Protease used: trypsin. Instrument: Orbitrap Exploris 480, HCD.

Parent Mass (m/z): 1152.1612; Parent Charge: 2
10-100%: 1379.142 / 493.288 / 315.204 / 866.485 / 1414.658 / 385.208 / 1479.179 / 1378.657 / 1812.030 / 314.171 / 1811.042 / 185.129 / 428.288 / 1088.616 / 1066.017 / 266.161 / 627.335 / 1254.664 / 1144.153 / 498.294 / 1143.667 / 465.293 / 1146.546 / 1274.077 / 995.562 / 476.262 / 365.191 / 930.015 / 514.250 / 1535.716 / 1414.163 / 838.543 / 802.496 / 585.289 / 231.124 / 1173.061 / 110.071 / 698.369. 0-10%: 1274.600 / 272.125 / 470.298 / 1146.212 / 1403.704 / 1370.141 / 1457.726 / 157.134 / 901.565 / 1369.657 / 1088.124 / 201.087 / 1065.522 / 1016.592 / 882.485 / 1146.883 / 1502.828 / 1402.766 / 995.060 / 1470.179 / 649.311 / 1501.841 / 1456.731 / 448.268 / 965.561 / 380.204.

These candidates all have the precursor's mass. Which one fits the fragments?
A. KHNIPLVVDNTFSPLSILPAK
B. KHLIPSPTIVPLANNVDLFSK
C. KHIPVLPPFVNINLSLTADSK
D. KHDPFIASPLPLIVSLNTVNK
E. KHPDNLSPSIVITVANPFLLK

It is A, KHNIPLVVDNTFSPLSILPAK. Matched b and y ion counts: 14 for A, 2 for B, 2 for C, 2 for D and 6 for E.

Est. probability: 99%
Fragment annotation: y3+ at 315.20, y4+ at 428.29, y8+ at 838.54, y13+ at 1402.77, y14+ at 1501.84, y17+ at 1811.04, y20++ at 1088.12, b2+ at 266.16, b3+ at 380.20, b4+ at 493.29, b7+ at 802.50, b8+ at 901.57, b9+ at 1016.59, b18++ at 995.06, b4-NH3+ at 476.26, b17-NH3++ at 930.02, a4+ at 465.29, prec-NH3++ at 1143.67, internal VVD at 314.17, internal SPLS at 385.21, imm. H at 110.07, b18++ isotope at 995.56, y17+ isotope at 1812.03